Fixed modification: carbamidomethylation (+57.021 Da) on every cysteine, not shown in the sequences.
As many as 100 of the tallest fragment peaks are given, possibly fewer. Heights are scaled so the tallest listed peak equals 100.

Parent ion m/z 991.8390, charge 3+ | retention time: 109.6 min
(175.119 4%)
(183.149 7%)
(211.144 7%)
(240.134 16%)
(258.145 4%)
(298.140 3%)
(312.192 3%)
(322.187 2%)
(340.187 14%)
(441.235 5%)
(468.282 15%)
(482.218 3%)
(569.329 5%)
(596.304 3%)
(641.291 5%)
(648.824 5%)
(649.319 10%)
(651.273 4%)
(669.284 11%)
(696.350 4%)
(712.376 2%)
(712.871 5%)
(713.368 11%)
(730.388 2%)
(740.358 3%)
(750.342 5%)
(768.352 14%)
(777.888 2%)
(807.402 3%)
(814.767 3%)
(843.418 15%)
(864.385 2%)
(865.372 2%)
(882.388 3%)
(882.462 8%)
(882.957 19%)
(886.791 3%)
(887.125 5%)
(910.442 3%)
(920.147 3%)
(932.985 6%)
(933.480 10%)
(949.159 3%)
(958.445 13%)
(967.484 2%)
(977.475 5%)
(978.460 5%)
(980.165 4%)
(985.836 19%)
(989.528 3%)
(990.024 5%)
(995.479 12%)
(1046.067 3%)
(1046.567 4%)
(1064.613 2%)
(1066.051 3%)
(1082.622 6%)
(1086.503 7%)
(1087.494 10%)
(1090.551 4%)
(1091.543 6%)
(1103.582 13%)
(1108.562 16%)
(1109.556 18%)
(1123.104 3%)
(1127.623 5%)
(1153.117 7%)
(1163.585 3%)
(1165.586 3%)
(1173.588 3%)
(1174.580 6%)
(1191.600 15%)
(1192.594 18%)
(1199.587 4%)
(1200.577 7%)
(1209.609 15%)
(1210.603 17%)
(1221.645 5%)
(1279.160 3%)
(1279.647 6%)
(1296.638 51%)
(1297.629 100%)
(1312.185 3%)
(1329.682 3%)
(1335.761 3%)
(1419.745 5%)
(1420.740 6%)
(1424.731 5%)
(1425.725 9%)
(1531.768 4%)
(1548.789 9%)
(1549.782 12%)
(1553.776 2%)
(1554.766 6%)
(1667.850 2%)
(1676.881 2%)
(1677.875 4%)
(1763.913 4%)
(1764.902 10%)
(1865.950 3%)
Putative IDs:
- ESVTDHVNLITPLEKPLQ[Deamidated]N[Deamidated]FTLCFR: 80%
Assignments:
175.119,y1
183.149,internal PL-CO
211.144,internal PL
240.134,internal EK-H2O
258.145,internal EK
298.140,b3-H2O
312.192,internal ITP
322.187,y2
340.187,internal PLE
441.235,internal TPLE
468.282,internal PLEK
482.218,y3
596.304,b11-H2O(2+)
641.291,a6
649.319,y10(2+)
651.273,b6-H2O
669.284,b6
696.350,y5
713.368,y11(2+)
740.358,a7
750.342,b7-H2O
768.352,b7
777.888,y12(2+)
843.418,y6
864.385,b8-H2O
865.372,b8-NH3
882.388,b8
882.957,y14(2+)
886.791,y22(3+)
887.125,y22(3+) M+1
933.480,y15(2+)
958.445,y7
967.484,a9
977.475,b9-H2O
978.460,b9-NH3
985.836,prec-H2O(3+)
990.024,y16(2+)
995.479,b9
1046.567,y17(2+)
1066.051,b19(2+)
1087.494,y8
1090.551,b10-H2O
1091.543,b10-NH3
1103.582,y18(2+)
1108.562,b10
1109.556,b10 M+1
1153.117,y19(2+)
1191.600,b11-H2O
1192.594,b11-NH3
1200.577,y9
1209.609,b11
1210.603,b11 M+1
1221.645,y20(2+)
1279.160,y21(2+)
1297.629,y10
1329.682,y22(2+)
1419.745,b13
1420.740,b13 M+1
1425.725,y11
1531.768,b14-NH3
1548.789,b14
1549.782,b14 M+1
1554.766,y12
1667.850,y13
1676.881,b15
1677.875,b15 M+1
1764.902,y14
1865.950,y15

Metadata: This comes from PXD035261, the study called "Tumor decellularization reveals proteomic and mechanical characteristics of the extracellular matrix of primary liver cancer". Sample: Homo sapiens. Digest: trypsin. Acquisition: HCD on Orbitrap Fusion Lumos.